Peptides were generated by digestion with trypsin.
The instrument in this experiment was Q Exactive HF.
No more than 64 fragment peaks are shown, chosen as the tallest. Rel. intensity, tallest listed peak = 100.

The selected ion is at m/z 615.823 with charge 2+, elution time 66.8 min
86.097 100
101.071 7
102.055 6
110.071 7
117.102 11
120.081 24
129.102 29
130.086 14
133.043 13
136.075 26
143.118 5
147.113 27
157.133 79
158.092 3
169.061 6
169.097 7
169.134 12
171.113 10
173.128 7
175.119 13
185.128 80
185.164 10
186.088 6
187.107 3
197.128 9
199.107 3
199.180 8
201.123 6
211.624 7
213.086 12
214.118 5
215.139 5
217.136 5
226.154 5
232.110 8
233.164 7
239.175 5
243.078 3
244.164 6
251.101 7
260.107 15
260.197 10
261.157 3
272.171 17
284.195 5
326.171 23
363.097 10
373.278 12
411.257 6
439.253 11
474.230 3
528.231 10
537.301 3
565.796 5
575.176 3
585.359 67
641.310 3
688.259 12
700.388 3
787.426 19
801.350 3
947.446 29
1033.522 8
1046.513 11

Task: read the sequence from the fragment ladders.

The precursor ion at m/z 615.823 carries charge 2+, so its neutral mass is 1229.631 Da.

y series from the C-terminal end, starting value H2O + H+ (19.018):
y1 147.113: +128.095 = K
y2 260.197: +113.084 = L/I
y3 373.278: +113.081 = L/I
y5 585.359: +212.081 = a gap (could be D + P, in either order)
y6 700.388: +115.029 = D
y7 787.426: +87.038 = S
y8 947.446: +160.020 = C(+57.02)
y9 1046.513: +99.067 = V
Difference between MH+ and the last y ion: 184.13 = a gap (could be A + L/I, in either order)

The b series is read from the N-terminus and starts from a proton (1.007):
b2 185.128: +184.121 = a gap (could be A + L/I, in either order)
b3 284.195: +99.067 = V

So far the sequence reads [gap 184.121]VC(cam)SD[gap 212.081]LLK, with masses in place of the unread parts. Leu and Ile weigh the same, so both are written L.

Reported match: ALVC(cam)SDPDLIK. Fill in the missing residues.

AL accounts for the 184.121 gap (calc. 184.121).
PD accounts for the 212.081 gap (calc. 212.080).
Its calculated mass is 1229.633 Da, and the precursor gives 1229.631.

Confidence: 0.99
Annotation:
ion	m/z
imm L/I	86.097
y1-H2O	129.102
y1-NH3	130.086
imm C(cam)	133.043
y1	147.113
a2	157.133
b2	185.128
DP internal	213.086
VC(cam)-CO internal	232.110
VC(cam) internal	260.107
y2	260.197
b3	284.195
PDL internal	326.171
C(cam)SD internal	363.097
y3	373.278
PDLI internal	439.253
y8^2	474.230
y5	585.359
y6	700.388
y7	787.426
y8	947.446
y9	1046.513